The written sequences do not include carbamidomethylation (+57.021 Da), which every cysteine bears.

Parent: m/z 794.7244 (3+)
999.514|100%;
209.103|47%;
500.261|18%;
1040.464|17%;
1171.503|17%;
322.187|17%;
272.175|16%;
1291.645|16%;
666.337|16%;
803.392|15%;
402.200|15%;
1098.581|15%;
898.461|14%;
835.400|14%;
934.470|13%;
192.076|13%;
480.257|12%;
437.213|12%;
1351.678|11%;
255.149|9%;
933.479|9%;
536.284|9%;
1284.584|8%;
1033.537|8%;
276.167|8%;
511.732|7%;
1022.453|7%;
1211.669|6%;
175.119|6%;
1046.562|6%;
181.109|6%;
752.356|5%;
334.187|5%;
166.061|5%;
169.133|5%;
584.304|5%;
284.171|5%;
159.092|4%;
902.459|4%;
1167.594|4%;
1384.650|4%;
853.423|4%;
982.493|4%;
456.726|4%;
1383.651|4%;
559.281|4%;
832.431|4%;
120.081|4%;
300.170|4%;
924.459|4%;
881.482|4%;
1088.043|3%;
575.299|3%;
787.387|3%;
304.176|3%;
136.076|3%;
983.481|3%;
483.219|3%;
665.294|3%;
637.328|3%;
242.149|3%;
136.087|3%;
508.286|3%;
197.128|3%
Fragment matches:
120.081 → F immonium
159.092 → W immonium
169.133 → int(VP-CO)
175.119 → y1
181.109 → a2
197.128 → int(VP)
209.103 → b2
304.176 → b3-H2O
322.187 → b3
334.187 → int(PVH)
402.200 → y6++
437.213 → b4
480.257 → y4
483.219 → b10-H2O++
500.261 → y8++
508.286 → a5
511.732 → b11-H2O++
536.284 → b5
637.328 → b6
666.337 → y5
752.356 → b7
803.392 → y6
902.459 → y7
982.493 → y8-NH3
983.481 → y8-NH3 iso1
999.514 → y8
1022.453 → b11-H2O
1040.464 → b11
1098.581 → y9
1171.503 → b12
1211.669 → y10
1284.584 → b13
1383.651 → b14
1384.650 → b14 iso1
Peptide candidates:
#1 AHLDVTDSGSGMLVPVHWGTFR (confidence 98%)
Mods: none
Elemental formula: C106H160N30O31S
Monoisotopic mass: 2381.1586 Da
Error: -3.1 ppm
Cleavages seen: 15 of 21
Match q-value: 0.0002
Source protein: Uncharacterized protein Rv0906 (Rv0906, P9WKP3)
Protein positions: 304-325
Organism: Mycobacterium tuberculosis
Precursor neutral mass: 2381.151 Da

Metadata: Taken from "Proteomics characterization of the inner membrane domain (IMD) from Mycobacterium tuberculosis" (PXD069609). The sample analysed here came from Mycobacterium tuberculosis TBR27. Sample conditions: material: inner membrane domain fraction; medium: Middlebrook 7H9 with OADC. The enzyme used for digestion was trypsin. The instrument in this experiment was Q Exactive.